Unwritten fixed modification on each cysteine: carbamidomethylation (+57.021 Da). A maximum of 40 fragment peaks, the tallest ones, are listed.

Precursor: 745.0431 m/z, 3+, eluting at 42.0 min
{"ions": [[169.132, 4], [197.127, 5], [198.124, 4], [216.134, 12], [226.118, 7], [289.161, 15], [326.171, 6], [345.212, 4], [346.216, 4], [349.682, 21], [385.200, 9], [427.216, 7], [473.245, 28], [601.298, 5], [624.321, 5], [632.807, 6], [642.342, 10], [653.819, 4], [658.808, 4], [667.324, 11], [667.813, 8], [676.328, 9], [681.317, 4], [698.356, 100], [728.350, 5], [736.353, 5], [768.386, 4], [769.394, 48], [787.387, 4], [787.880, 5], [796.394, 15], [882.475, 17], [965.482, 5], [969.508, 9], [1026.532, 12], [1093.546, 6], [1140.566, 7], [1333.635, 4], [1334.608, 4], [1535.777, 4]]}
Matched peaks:
473.245  y4
601.298  y5 +Q
698.356  y6 +P
349.682  y6++
769.394  y7 +A
385.200  y7++
882.475  y8 +I
969.508  y9 +S
1026.532  y10 +G
1140.566  y11 +N
796.394  y15++
216.134  b2 +SK
642.342  b6
965.482  b9 +PPE
1093.546  b10 +Q
632.807  b12++ +NG
676.328  b13++ +S
1535.777  b15 +IA
768.386  b15++
787.387  y15-H2O++
787.880  y15-NH3++
198.124  b2-H2O
1333.635  b13-H2O
1334.608  b13-NH3
667.324  b13-H2O++
667.813  b13-NH3++
169.132  int. PV-CO
197.127  int. PV
226.118  int. PQ
326.171  int. PVE
427.216  int. PVET
Possible sequences:
#1 SKPVETPPEQNGSIAPQPNSR (prob. 0.99)
Mods: none; Chemical formula: C94H153N29O34; Theoretical neutral mass: 2232.1135 Da; Error: -2.7 ppm; Share of listed intensity explained: 89%

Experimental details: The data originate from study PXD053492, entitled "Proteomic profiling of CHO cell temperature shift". The material is from Cricetulus griseus. Sample conditions: strain: CHO-K1 (monoclonal antibody producing); material: cells; medium: SFM-II; treatment: 37 °C (no shift). The digestion used trypsin. These are HCD spectra acquired on Orbitrap Eclipse.